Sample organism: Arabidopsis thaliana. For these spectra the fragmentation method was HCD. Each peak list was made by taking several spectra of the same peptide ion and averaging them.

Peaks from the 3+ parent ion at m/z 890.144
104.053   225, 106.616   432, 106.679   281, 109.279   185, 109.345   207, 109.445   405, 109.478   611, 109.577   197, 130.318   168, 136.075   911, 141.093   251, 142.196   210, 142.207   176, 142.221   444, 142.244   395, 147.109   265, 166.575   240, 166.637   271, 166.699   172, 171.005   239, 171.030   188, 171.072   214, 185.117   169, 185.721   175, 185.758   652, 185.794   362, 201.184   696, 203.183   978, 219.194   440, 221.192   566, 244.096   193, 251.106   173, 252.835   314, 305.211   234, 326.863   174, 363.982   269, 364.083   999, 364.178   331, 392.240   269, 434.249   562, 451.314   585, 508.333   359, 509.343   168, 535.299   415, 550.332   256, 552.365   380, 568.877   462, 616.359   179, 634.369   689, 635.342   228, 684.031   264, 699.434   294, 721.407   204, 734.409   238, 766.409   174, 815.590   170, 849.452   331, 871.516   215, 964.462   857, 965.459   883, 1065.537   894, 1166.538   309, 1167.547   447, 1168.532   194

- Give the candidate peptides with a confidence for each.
  [+304.2054]-ETVSQTDYEVDLITAFTK[+304.2054]
Estimated probability: 0.99
Lower-ranked matches: nothing close

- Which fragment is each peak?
  Imm-Y = 136.08, cleaved tag = 305.21, b1 = 434.25, y1 = 451.31, b2 = 535.30, y2 = 552.37, b3-H2O = 616.36, b3 = 634.37, y3 = 699.43, b4 = 721.41, b5 = 849.45, y5 = 871.52, b7 = 1065.54

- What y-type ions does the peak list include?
  y1, y2, y3 and y5.